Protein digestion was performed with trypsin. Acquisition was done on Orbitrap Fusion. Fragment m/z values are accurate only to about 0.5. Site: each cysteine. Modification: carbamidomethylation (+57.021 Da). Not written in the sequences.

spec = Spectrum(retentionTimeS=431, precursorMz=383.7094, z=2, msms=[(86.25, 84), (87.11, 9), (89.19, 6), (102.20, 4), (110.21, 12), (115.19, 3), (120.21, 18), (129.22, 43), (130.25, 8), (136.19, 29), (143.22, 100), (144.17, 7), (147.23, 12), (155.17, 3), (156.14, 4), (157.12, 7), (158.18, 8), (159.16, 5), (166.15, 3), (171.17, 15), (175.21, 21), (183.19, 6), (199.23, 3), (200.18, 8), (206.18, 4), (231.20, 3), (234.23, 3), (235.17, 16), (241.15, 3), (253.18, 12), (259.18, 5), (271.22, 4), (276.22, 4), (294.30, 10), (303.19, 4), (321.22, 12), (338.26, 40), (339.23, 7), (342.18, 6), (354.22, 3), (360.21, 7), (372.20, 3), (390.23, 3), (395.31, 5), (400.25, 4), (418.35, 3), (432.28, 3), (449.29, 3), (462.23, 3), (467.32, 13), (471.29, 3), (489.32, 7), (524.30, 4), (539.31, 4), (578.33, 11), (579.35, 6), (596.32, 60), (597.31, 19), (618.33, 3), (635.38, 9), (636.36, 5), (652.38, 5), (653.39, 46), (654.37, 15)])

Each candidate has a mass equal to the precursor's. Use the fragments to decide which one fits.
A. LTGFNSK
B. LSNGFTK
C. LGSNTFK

LGSNTFK, listed as C. Matched b and y fragment ions: 4 for A, 4 for B and 7 for C.

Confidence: high
Identified fragments: 120.21 Imm-F; 129.22 y1-H2O; 143.22 a2; 147.23 y1; 171.17 b2; 276.22 y2-H2O; 294.30 y2; 354.22 b4-H2O; 372.20 b4; 395.31 y3; 578.33 y5-H2O; 596.32 y5; 597.31 y5 iso1; 635.38 y6-H2O; 653.39 y6; 654.37 y6 iso1